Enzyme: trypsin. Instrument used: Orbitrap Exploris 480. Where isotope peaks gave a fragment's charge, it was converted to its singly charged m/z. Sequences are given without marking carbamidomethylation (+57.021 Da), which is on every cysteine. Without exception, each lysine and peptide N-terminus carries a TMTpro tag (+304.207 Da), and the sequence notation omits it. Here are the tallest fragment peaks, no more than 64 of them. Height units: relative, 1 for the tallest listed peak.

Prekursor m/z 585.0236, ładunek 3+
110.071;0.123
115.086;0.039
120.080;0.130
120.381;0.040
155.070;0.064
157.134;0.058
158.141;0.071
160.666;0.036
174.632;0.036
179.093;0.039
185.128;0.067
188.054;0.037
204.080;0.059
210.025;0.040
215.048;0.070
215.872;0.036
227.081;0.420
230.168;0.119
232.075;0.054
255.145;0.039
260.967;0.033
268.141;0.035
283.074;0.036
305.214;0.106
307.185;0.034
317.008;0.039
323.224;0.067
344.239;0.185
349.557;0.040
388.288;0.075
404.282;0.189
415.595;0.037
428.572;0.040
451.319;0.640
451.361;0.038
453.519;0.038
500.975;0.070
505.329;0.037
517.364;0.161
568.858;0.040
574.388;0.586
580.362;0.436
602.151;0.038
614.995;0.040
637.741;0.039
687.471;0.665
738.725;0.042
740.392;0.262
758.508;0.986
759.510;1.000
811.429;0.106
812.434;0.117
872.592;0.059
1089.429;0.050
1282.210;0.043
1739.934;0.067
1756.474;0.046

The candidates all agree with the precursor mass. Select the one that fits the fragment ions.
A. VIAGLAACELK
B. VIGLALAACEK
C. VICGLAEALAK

Answer: B, VIGLALAACEK. b and y ions with a match: 4 for A, 9 for B and 3 for C.

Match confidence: 0.99
Interpreted peaks: internal LA-CO (157.134) | internal LA (185.128) | internal AC-CO (204.080) | internal AC (232.075) | cleaved tag (305.214) | b1 (404.282) | y1 (451.319) | b2 (517.364) | b3 (574.388) | y2 (580.362) | b4 (687.471) | y3 (740.392) | b5 (758.508) | y4 (811.429)